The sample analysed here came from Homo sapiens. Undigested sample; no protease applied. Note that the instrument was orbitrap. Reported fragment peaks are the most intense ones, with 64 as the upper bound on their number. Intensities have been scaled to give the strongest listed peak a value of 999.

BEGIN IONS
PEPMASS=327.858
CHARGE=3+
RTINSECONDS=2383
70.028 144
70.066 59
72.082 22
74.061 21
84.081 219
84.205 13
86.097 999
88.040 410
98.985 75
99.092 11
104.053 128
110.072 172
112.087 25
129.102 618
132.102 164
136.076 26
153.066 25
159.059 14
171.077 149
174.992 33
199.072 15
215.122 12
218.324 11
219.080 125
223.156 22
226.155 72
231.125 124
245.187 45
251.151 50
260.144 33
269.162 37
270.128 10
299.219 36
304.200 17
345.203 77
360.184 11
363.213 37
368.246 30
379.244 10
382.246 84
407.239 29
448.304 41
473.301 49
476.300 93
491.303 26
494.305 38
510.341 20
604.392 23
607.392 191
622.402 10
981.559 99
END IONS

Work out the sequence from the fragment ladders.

The neutral mass is 980.552 Da for the 3+ precursor at m/z 327.858.

From a start of water plus a proton (19.018), the y ions read from the C-terminal end:
y1 132.102: +113.084 = L/I
y2 245.187: +113.085 = L/I
y3 382.246: +137.059 = H
y4 510.341: +128.095 = K
y5 607.392: +97.051 = P
Whole peptide (MH+) minus the last y ion: 374.17 = a gap (residues unknown)

These steps get as far as [374.17 Da]PKHLL, leaving the gaps open. L stands for leucine or isoleucine, which have the same mass.

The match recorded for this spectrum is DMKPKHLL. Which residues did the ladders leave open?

374.17: DMK, 374.162 by calculation
Peptide mass: 980.548 Da (calculated).

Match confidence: 99%
Fragment annotation:
imm. P: 70.066
imm. K-NH3: 84.081
imm. L/I: 86.097
a1: 88.040
imm. M: 104.053
imm. H: 110.072
y1: 132.102
a2: 219.080
int(HL-CO): 223.156
int(KP): 226.155
y2: 245.187
int(HL): 251.151
int(MK): 260.144
y5²⁺: 304.200
b6-H2O²⁺: 360.184
int(PKH): 363.213
y6²⁺: 368.246
int(KHL): 379.244
y3: 382.246
int(PKHL): 476.300
y4: 510.341
y5: 607.392
prec: 981.559